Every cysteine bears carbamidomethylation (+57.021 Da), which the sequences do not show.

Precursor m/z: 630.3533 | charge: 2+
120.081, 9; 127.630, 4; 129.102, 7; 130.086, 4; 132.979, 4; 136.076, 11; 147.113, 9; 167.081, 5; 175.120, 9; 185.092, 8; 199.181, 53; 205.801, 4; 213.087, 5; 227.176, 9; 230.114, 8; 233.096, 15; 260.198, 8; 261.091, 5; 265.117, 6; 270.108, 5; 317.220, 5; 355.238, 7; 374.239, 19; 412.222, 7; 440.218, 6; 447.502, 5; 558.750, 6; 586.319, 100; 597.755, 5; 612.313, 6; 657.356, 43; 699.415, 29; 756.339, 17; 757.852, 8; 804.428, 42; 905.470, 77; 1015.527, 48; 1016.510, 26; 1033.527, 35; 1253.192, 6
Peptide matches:
1. LIQTFAPDGGLK (99%)
Theoretical neutral mass: 1258.6921 Da; Precursor mass error: -0.1 ppm; Cleavages seen: 9 of 11; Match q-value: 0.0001; Protein match: peptidylamidoglycolate lyase (LOC113501766, A0A7E5WED5); Location: 326-337; Precursor neutral mass: 1258.692 Da; Stretches of unproven order: P7-D8
What each peak is:
imm. F	120.081
y1-H2O+	129.102
y1-NH3+	130.086
y1+	147.113
internal PD-CO	185.092
a2+	199.181
internal PD	213.087
b2+	227.176
internal QT	230.114
y2+	260.198
internal PDG	270.108
y3+	317.220
b3+	355.238
y4+	374.239
y6+	586.319
y7+	657.356
y8+	804.428
y9+	905.470
y10-H2O+	1015.527
y10-NH3+	1016.510
y10+	1033.527

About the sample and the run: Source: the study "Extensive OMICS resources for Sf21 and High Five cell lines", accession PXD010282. The study covers Spodoptera frugiperda and Trichoplusia ni. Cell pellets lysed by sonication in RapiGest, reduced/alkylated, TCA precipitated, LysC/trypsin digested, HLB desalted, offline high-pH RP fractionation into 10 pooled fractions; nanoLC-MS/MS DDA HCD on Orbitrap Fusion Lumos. Conditions of this sample: strain: High Five; material: cells; extract: tryptic peptides, high pH reversed-phase prefractionated; method: MaxQuant Andromeda peak list, HCD FTMS. For digestion, trypsin was used. Charge deconvolution was applied to those fragments whose charge was readable.